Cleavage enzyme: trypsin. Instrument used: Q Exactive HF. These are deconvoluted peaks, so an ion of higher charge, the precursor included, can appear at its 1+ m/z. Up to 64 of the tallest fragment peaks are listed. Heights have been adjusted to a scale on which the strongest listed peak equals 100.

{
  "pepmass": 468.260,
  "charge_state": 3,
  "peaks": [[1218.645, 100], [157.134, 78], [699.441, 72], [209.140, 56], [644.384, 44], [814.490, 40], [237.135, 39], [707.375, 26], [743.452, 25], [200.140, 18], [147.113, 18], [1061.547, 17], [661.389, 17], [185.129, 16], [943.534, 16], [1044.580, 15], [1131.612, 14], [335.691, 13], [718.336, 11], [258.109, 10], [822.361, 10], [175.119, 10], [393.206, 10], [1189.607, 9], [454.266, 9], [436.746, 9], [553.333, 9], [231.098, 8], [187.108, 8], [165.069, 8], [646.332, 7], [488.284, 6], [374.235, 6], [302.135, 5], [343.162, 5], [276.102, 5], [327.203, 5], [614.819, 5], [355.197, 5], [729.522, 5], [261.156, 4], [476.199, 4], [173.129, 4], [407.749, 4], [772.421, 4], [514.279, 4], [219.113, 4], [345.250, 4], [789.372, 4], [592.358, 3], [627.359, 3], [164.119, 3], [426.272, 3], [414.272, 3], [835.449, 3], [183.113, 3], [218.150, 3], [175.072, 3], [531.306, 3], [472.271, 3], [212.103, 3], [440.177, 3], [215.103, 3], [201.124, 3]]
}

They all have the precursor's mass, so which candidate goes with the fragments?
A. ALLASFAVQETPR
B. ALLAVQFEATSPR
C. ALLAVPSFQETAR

Answer: B
Ion types: b and y; matched: 4 for A, 7 for B and 3 for C.

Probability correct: 85%
Interpreted peaks: a2 157.134, y1 175.119, b2 185.129, internal-EAT 302.135, b7 743.452, b9 943.534, b10 1044.580, b11 1131.612, y11 1218.645